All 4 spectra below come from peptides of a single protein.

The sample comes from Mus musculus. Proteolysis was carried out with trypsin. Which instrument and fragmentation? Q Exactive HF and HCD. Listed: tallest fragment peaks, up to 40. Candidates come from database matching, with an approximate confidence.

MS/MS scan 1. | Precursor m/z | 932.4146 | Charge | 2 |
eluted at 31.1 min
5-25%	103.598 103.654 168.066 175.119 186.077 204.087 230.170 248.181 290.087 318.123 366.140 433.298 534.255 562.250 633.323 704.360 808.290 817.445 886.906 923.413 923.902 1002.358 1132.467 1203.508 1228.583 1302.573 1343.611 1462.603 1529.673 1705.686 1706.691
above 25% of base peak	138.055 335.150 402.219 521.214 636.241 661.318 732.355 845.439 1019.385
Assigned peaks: y1 at 175.119 | y2 at 335.150 | y4 at 521.214 | y5 at 636.241 | y7 at 808.290 | y9 at 1019.385 | y10 at 1132.467 | y11 at 1203.508 | y12 at 1302.573 | y13 at 1462.603 | b2 at 402.219 | b3 at 562.250 | b4 at 661.318 | b5 at 732.355 | b6 at 845.439 | b10 at 1228.583 | b11 at 1343.611 | b13 at 1529.673 | y2-NH3 at 318.123 | y9-NH3 at 1002.358 | a3 at 534.255 | a4 at 633.323 | a5 at 704.360 | a6 at 817.445 | p-H2O++ at 923.413 | p-NH3++ at 923.902 | cleaved tag at 230.170
Possible peptides:
1. [TMT6plex]-GDC[Carbamidomethyl]VALPNGDDGEC[Carbamidomethyl]R (firm)

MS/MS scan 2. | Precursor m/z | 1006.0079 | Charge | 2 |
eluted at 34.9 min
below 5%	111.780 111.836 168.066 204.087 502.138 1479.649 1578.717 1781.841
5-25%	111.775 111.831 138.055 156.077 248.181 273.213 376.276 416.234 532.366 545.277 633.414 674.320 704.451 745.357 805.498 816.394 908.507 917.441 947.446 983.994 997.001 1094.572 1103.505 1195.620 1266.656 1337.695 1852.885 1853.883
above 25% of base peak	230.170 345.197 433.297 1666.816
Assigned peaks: y1 at 376.276 | y2 at 433.297 | y3 at 532.366 | y4 at 633.414 | y5 at 704.451 | y6 at 805.498 | y7 at 908.507 | y9 at 1094.572 | y10 at 1195.620 | y11 at 1266.656 | y12 at 1337.695 | y15 at 1666.816 | b1 at 345.197 | b2 at 416.234 | b3 at 545.277 | b4 at 674.320 | b5 at 745.357 | b6 at 816.394 | b7 at 917.441 | b9 at 1103.505 | b13 at 1479.649 | b14 at 1578.717 | p-H2O++ at 997.001 | cleaved tag at 230.170
Possible peptides:
1. [TMT6plex]-DAEEAATGECTATVGK[TMT6plex] (firm)

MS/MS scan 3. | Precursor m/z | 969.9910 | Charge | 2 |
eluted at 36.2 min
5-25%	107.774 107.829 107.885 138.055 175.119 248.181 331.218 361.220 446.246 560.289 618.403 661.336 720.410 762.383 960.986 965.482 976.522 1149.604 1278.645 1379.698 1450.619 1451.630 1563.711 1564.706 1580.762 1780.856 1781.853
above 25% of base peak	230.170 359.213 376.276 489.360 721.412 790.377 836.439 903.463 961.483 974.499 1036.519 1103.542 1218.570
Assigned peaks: y1 at 376.276 | y2 at 489.360 | y3 at 618.403 | y4 at 721.412 | y5 at 836.439 | y6 at 965.482 | y7 at 1036.519 | y8 at 1149.604 | y9 at 1278.645 | y10 at 1379.698 | y12 at 1580.762 | b1 at 359.213 | b2 at 446.246 | b3 at 560.289 | b4 at 661.336 | b5 at 790.377 | b6 at 903.463 | b7 at 974.499 | b8 at 1103.542 | b9 at 1218.570 | b11 at 1450.619 | b12 at 1563.711 | a1 at 331.218 | a5 at 762.383 | p-H2O++ at 960.986 | p-NH3++ at 961.483 | cleaved tag at 230.170 | b11 13C at 1451.630 | b12 13C at 1564.706
Possible peptides:
1. [TMT6plex]-ESNTELAEDCEIK[TMT6plex] (firm)

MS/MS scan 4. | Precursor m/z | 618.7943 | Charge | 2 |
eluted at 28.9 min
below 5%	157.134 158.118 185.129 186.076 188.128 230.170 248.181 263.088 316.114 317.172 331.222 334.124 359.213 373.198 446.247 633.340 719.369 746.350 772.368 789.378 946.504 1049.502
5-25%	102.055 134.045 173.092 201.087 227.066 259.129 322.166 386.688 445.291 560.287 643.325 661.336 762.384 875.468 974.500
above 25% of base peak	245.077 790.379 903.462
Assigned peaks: y1 at 134.045 | y2 at 263.088 | y3 at 334.124 | b1 at 359.213 | b2 at 446.247 | b3 at 560.287 | b4 at 661.336 | b5 at 790.379 | b6 at 903.462 | b7 at 974.500 | y2-H2O at 245.077 | y3-H2O at 316.114 | b4-H2O at 643.325 | b5-H2O at 772.368 | a4 at 633.340 | a5 at 762.384 | a6 at 875.468 | a7 at 946.504 | int. LA-CO at 157.134 | int. AE-CO at 173.092 | int. LA at 185.129 | int. AE at 201.087 | Imm-E at 102.055 | cleaved tag at 230.170
Possible peptides:
1. [TMT6plex]-ESNTELAED (firm)

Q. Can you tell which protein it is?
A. Kininogen-1 (Kng1, O08677).

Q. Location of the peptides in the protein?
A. DAEEAATGECTATVGK (98-113), GDCVALPNGDDGECR (215-229), ESNTELAED (330-338), ESNTELAEDCEIK (330-342).

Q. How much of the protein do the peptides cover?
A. 44 of 661 residues (7%).